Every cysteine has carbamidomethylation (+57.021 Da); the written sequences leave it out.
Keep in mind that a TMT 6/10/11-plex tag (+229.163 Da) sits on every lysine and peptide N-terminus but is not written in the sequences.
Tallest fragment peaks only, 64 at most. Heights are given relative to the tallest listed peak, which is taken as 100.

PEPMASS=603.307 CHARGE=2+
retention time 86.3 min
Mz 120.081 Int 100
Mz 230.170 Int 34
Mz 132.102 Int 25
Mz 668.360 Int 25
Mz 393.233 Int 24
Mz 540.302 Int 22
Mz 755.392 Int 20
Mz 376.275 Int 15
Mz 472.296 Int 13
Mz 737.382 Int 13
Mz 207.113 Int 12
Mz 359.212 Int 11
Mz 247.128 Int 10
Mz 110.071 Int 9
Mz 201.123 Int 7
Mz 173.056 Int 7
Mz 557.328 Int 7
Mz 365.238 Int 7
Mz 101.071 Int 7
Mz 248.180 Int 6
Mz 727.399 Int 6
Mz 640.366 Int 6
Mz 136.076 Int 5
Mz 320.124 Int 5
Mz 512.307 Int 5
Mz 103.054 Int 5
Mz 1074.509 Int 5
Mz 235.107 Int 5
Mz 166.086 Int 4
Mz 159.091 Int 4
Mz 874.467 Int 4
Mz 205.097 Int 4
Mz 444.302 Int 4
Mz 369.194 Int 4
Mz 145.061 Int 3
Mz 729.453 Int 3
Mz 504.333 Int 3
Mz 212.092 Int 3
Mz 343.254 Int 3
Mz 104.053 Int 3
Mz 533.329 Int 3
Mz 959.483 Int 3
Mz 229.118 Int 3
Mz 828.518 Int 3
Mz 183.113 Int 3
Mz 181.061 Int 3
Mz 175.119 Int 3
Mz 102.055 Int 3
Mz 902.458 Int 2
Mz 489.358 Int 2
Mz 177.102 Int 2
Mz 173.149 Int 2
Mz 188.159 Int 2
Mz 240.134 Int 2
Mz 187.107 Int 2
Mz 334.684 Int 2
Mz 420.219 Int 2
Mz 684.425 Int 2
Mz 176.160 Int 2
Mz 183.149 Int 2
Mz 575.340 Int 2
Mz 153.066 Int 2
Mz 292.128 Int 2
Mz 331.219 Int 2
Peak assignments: y1 (132.102) | y2 (247.128) | b1 (393.233) | b2 (540.302) | b3 (668.360) | b4 (755.392) | b5 (902.458) | b6 (959.483) | b7 (1074.509) | y2-H2O (229.118) | b4-H2O (737.382) | a1 (365.238) | a2 (512.307) | a3 (640.366) | a4 (727.399) | a5 (874.467) | internal GD-CO (145.061) | internal GD (173.056) | internal FG-CO (177.102) | internal FG (205.097) | internal SF-CO (207.113) | internal SF (235.107) | internal SFG (292.128) | internal FGD (320.124) | Imm-Q (101.071) | Imm-F (120.081) | Imm-Y (136.076) | intact tag (230.170)
Match: YFQSFGDL (99%)
Modifications: only the fixed ones | Chemical formula: C55[13C]4H81N10[15N]O16 | Cleavages seen: 7 of 7 | Specificity: one end was not made by the enzyme

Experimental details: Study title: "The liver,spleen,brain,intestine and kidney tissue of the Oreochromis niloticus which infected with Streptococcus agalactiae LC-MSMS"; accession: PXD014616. The sample material stems from Oreochromis niloticus niloticus. Recorded for this sample: fraction: 10. Cleaved with trypsin. Spectra were acquired by HCD fragmentation; the instrument was Q Exactive.